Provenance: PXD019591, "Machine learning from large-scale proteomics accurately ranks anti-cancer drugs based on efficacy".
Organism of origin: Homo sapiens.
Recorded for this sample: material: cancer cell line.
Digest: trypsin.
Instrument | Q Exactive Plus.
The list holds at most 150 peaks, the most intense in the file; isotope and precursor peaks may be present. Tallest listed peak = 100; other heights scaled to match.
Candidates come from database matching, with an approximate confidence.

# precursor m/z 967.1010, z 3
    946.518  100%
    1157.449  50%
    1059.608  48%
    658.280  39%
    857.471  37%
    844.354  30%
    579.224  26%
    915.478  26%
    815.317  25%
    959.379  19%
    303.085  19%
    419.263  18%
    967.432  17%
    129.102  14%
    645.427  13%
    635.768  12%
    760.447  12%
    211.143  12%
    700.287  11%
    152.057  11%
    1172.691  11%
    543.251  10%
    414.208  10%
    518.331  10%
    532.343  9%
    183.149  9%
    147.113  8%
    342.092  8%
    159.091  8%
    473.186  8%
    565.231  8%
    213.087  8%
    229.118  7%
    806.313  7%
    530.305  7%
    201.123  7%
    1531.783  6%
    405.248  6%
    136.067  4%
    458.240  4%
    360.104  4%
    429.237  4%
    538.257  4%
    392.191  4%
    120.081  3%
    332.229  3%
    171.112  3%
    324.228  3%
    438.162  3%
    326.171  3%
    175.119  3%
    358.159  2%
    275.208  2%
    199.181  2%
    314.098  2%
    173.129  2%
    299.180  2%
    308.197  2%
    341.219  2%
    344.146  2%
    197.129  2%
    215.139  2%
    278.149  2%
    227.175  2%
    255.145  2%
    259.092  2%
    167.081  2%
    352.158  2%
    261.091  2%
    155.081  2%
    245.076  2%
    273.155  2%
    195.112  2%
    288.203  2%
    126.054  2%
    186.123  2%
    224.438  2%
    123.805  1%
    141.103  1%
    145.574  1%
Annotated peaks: 147.113 y1; 275.208 y2; 332.229 y3; 419.263 y4; 532.343 y5; 645.427 y6; 760.447 y7; 946.518 y9; 1059.608 y10; 530.305 y10^2; 1172.691 y11; 1531.783 y14; 299.180 b3; 414.208 b4; 543.251 b5; 658.280 b6; 844.354 b7; 959.379 b8; 129.102 y1-H2O; 1157.449 b10-H3PO4; 579.224 b10-H3PO4^2; 635.768 b11-H3PO4^2; 700.287 b12-H3PO4^2; 815.317 b14-H3PO4^2; 171.112 internal LG; 173.129 internal LS-CO; 186.123 internal GK; 199.181 internal LL-CO; 201.123 internal LS; 227.175 internal LL; 229.118 internal DL; 245.076 internal DE; 255.145 internal SGK-H2O; 273.155 internal SGK; 342.092 internal DED-H2O; 344.146 internal DDL; 358.159 internal LED; 360.104 internal DED; 429.237 internal DLLS; 473.186 internal LEDD; 159.091 Imm-W
Best hit: RAADEDWDS(+79.97)ELEDDLLGEDLLSGKK (confidence 99%)
Calculated mass: 2898.2808 Da; Intensity explained: 71%; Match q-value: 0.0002; From protein: RNA-binding protein 33 (RBM33, Q96EV2); Location: 33-57; Protein's organism: Homo sapiens; Neutral mass: 2898.281 Da; Order not fixed by the main ion series: R1-A3, S9-L11, E12-D14, G17-E18